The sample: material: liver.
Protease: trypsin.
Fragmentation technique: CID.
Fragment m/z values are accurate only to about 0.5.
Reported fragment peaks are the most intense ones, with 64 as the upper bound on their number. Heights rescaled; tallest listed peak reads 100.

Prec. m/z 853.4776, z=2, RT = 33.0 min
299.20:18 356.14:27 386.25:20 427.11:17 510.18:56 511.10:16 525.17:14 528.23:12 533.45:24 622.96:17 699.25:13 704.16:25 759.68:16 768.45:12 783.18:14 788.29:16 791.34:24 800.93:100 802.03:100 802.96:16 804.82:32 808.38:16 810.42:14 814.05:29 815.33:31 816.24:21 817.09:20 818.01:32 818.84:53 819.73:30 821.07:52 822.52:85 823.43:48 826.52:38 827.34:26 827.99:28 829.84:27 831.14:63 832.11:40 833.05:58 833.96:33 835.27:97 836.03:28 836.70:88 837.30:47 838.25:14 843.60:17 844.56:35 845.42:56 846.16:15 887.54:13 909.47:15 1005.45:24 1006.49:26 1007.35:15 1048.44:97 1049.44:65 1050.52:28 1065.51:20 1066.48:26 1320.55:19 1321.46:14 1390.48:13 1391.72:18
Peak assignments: 845.42 [parent-NH3(2+)] | 510.18 [b5-H2O] | 844.56 [parent-H2O(2+)] | 356.14 [b3] | 533.45 [y9(2+)] | 1065.51 [y9] | 386.25 [y3] | 1320.55 [b12] | 299.20 [b2] | 427.11 [b4] | 511.10 [b5-H2O 13C] | 1321.46 [b12 13C] | 528.23 [b5] | 768.45 [y14(2+)]
Peptide candidates: {"(+57.02)-IQGATIPINQARPNR": "very likely"}
Modifications: carbamidomethylation on the N-terminus
Chemical formula: C72H124N26O22
Monoisotopic mass: 1704.9384 Da
Mass error: +1.3 ppm
Intensity explained: 16%
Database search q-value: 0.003
Observed mass: 1704.941 Da
Order taken from the database: P7-R12, P13-R15